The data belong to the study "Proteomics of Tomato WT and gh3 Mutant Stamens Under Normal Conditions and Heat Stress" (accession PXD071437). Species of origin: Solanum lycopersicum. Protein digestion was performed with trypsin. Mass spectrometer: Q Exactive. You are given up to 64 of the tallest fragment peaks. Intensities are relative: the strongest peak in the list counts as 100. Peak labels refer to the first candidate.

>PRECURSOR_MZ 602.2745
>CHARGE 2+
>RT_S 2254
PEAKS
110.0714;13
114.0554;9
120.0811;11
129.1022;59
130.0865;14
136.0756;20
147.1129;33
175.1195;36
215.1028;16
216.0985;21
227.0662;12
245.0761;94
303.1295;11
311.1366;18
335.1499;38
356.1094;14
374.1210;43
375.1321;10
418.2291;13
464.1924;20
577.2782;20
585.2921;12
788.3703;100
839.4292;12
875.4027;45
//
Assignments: 114.06 b1 | 175.12 y1 | 215.10 b2 | 216.10 int. TN | 303.13 int. TNS | 311.14 b3-H2O | 335.15 y2 | 464.19 y3 | 577.28 y4 | 788.37 y6 | 875.40 y7
Best hit: (ac)-ATNSPNLEC(cam)R - very high, 99%
Chemical formula: C47H78N16O19S; Calculated mass: 1202.5350 Da; Precursor error: -0.4 ppm; Intensity explained: 48%; Cleavages seen: 8 of 9; Order not shown by the fragments: P5-N6